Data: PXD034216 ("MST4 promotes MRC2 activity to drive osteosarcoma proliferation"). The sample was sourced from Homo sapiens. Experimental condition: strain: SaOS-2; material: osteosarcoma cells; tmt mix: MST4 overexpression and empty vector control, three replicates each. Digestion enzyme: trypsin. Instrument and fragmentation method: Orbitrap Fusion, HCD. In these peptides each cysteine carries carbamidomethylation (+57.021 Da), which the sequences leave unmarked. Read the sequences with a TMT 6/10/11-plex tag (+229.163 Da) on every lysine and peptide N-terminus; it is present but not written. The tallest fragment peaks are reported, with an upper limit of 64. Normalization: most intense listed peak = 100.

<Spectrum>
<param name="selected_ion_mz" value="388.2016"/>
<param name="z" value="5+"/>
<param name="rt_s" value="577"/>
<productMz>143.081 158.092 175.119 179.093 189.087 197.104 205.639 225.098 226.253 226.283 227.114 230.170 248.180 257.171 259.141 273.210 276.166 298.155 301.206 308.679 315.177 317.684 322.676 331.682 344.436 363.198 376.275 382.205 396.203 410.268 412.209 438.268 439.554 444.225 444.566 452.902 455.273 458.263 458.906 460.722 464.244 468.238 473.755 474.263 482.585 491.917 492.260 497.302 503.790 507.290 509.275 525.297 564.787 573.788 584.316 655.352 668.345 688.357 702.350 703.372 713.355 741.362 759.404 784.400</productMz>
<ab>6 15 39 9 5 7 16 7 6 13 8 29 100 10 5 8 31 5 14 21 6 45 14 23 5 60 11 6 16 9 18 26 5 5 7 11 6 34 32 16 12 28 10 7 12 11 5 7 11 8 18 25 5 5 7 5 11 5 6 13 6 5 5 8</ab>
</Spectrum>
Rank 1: AHSHEEASRPAATSTR
Probability correct: 99%
Also possible: none close
Modified residues: only the fixed ones | Elemental formula: C76[13C]4H130N27[15N]O28 | Theoretical neutral mass: 1935.9714 Da | Precursor error: +0.1 ppm | Explained intensity: 52% | Organism: Homo sapiens | Observed mass: 1935.972 Da | Order taken from the database: S8-R9, P10-A11
Ion assignments: 175.119 y1+, 276.166 y2+, 363.198 y3+, 464.244 y4+, 703.372 y7+, 473.755 y9++, 509.275 y10++, 301.206 b1+, 438.268 b2+, 525.297 b3+, 331.682 b4++, 396.203 b5++, 460.722 b6++, 412.209 b9+++, 468.238 b11+++, 491.917 b12+++, 158.092 y1-NH3+, 259.141 y2-NH3+, 564.787 y11-H2O++, 741.362 y14-H2O++, 507.290 b3-H2O+, 322.676 b4-H2O++, 273.210 a1+, 410.268 a2+, 497.302 a3+, 143.081 int(AA), 189.087 int(TS), 197.104 int(HS-CO), 225.098 int(HS), 315.177 int(ASR), 230.170 tag ion